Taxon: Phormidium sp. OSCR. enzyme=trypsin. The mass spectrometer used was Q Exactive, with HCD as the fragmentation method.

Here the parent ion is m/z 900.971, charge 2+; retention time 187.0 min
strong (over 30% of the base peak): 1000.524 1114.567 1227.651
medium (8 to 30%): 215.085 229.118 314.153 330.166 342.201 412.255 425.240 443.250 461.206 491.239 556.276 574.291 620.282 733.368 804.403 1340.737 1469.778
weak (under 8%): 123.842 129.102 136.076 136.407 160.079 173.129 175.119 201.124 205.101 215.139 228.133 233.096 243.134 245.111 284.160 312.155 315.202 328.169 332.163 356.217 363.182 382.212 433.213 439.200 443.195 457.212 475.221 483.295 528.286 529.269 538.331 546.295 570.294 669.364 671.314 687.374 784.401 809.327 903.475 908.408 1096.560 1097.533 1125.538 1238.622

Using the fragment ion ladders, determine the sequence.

A precursor at m/z 900.971 with charge 2+ means a neutral mass of 1799.927 Da.

We read the y series from the C-terminus, starting from water plus a proton (19.018):
y1 175.119: +156.101 = R
y3 363.182: +188.063 = a gap that fits G + M, or S + T (order open)
y4 491.239: +128.057 = Q
y5 620.282: +129.043 = E
y6 733.368: +113.086 = L/I
y7 804.403: +71.035 = A
y8 903.475: +99.072 = V
y9 1000.524: +97.049 = P
y10 1114.567: +114.043 = N
y11 1227.651: +113.084 = L/I
y12 1340.737: +113.086 = L/I
y13 1469.778: +129.041 = E
From the final y ion to the whole peptide (MH+): 331.16 = a stretch of undetermined residues

In the b series, reading runs from the N-terminus and begins at a proton (1.007):
b2 233.096: +232.089 = a gap that fits M + T (order open)
b3 332.163: +99.067 = V
b4 461.206: +129.043 = E
b5 574.291: +113.085 = L/I
b6 687.374: +113.083 = L/I

Partial sequence: [232.089]VELLNPVALEQ[188.063]R. Mass does not tell L from I, so L stands for either.

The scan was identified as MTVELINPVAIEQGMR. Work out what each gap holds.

Gap 232.089 -> MT (232.088)
Gap 188.063 -> GM (188.062)
The whole peptide comes to 1799.927 Da, against 1799.927 measured.

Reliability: 99%
Labelled peaks: TV-CO internal (173.129); y1 (175.119); TV internal (201.124); a2 (205.101); b2-H2O (215.085); EL-CO internal (215.139); IN internal (228.133); VE internal (229.118); b2 (233.096); EL internal (243.134); TVE-H2O internal (312.155); b3-H2O (314.153); TVE internal (330.166); b3 (332.163); VEL internal (342.201); ELI internal (356.217); y3 (363.182); NPVA internal (382.212); a4 (433.213); b4-H2O (443.195); TVEL internal (443.250); b4 (461.206); y4 (491.239); a5 (546.295); b5-H2O (556.276); b5 (574.291); y5 (620.282); b6-H2O (669.364); b6 (687.374); y6 (733.368); y7 (804.403); y8 (903.475); y9 (1000.524); y10-H2O (1096.560); y10-NH3 (1097.533); y10 (1114.567); y11 (1227.651); y12 (1340.737); y13 (1469.778)